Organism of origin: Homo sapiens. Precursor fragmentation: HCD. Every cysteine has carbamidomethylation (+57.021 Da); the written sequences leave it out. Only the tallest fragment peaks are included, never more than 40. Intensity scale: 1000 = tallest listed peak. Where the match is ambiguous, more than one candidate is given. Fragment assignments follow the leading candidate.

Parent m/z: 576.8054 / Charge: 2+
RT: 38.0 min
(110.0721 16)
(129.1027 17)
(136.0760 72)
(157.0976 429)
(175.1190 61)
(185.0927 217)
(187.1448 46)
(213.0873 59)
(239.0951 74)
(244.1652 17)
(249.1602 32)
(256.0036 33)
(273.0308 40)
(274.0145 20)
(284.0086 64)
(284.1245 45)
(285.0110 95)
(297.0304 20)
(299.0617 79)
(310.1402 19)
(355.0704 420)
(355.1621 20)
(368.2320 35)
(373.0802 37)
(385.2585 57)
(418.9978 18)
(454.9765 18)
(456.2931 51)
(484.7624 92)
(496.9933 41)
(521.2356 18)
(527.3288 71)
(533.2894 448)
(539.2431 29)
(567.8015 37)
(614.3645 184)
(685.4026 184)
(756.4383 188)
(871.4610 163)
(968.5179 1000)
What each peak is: {"175.1190": "y1 +R", "385.2585": "y3 +PL", "456.2931": "y4 +A", "527.3288": "y5 +A", "614.3645": "y6 +S", "685.4026": "y7 +A", "756.4383": "y8 +A", "871.4610": "y9 +D", "968.5179": "y10 +P", "484.7624": "y10 2+", "533.2894": "y11 2+ +P", "185.0927": "b2 +SP", "539.2431": "b6", "368.2320": "y3-NH3", "521.2356": "b6-H2O", "157.0976": "a2", "567.8015": "precursor-H2O 2+", "213.0873": "internal PD", "284.1245": "internal PDA", "310.1402": "internal PPD", "355.1621": "internal PDAA"}
Interpretation: SPPDAASAAPLR (almost certain)
Formula: C49H81N15O17; Calculated mass: 1151.5935 Da; Backbone bonds with an ion: 10 of 11; Source protein: Erythropoietin (EPO, P01588); Residues the ladder does not order: P10-L11